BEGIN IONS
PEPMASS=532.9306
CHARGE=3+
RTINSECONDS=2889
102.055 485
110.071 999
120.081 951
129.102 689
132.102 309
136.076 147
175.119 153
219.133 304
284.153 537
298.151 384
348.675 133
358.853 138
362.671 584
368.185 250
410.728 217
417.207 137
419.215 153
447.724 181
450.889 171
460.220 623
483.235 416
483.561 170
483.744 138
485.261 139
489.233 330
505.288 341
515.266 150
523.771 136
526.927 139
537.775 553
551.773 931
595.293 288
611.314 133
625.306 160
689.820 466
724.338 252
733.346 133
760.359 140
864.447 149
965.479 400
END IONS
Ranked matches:
#1 ARETHELGAHFESL, 0.99
Molecular formula: C69H105N21O23; Intensity explained: 52%; Observed mass: 1595.770 Da; Residues the ladder does not order: A1-H5
Matched peaks: [(132.102, "y1"), (219.133, "y2"), (760.359, "y7"), (595.293, "b5"), (298.151, "b5(2+)"), (724.338, "b6"), (362.671, "b6(2+)"), (419.215, "b7(2+)"), (447.724, "b8(2+)"), (965.479, "b9"), (551.773, "b10(2+)"), (625.306, "b11(2+)"), (733.346, "b13(2+)"), (526.927, "p-H2O(3+)"), (102.055, "imm. E"), (110.071, "imm. H"), (120.081, "imm. F")]

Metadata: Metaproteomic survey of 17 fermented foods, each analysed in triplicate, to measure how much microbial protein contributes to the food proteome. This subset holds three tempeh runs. Sample conditions: material: tempeh; extract: SDS lysate, S-Trap tryptic peptides. The protease here was trypsin. These are HCD spectra acquired on Orbitrap Exploris 480.